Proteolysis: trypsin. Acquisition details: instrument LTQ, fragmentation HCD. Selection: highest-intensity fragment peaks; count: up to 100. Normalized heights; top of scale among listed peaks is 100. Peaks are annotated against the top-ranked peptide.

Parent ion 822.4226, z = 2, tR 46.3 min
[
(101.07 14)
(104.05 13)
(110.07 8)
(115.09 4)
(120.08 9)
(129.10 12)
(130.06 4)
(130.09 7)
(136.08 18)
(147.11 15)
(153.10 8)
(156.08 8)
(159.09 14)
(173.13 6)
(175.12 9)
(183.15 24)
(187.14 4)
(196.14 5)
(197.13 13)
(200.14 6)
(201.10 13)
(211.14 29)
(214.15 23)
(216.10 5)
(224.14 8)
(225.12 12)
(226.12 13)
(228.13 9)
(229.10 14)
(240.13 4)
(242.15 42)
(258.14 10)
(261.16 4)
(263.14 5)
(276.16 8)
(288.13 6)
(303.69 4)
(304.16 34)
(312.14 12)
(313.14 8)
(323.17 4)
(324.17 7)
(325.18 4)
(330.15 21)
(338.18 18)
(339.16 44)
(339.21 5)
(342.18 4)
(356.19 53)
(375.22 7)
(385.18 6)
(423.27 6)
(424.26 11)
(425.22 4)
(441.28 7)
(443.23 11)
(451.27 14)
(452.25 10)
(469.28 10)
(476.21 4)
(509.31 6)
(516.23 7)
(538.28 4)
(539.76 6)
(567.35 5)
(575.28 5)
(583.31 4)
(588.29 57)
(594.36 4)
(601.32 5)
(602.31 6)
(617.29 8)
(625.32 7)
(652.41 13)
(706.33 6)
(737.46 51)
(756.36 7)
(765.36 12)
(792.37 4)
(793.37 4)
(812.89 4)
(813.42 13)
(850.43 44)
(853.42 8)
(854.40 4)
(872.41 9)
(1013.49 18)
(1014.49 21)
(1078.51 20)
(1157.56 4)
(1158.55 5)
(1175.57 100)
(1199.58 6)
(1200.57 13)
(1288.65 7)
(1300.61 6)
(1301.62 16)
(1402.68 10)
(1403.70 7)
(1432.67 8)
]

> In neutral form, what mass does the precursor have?
Using (m/z − 1.00728) × 2, the mass is 1642.831 Da.

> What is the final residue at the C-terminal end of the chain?
That is arginine (R).

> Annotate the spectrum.
m/z 175.12: y(1)
m/z 304.16: y(2)
m/z 706.33: y(6)
m/z 1078.51: y(9)
m/z 539.76: y(9)^2
m/z 1175.57: y(10)
m/z 588.29: y(10)^2
m/z 1288.65: y(11)
m/z 1402.68: y(12)
m/z 242.15: b(2)
m/z 356.19: b(3)
m/z 469.28: b(4)
m/z 1157.56: y(10)-H2O
m/z 224.14: b(2)-H2O
m/z 225.12: b(2)-NH3
m/z 338.18: b(3)-H2O
m/z 339.16: b(3)-NH3
m/z 451.27: b(4)-H2O
m/z 452.25: b(4)-NH3
m/z 101.07: a(1)
m/z 214.15: a(2)
m/z 441.28: a(4)
m/z 813.42: precursor-H2O^2
m/z 200.14: internal LN-CO
m/z 226.12: internal PQ
m/z 228.13: internal LN
m/z 323.17: internal PPQ
m/z 120.08: immonium F
m/z 1158.55: y(10)-H2O 13C

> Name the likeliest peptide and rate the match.
QLNLPPQFSLSDER
Probability correct: 0.99
Probable second peptide in the scan: LPMTWYPQSYVEK (2+), giving y(1) 147.11, b(2) 211.14, y(2) 276.16, b(3) 342.18, y(3) 375.22, b(4) 443.23, y(4) 538.28, y(5) 625.32, y(7) 850.43, y(8) 1013.49, y(9) 1199.58, y(10) 1300.61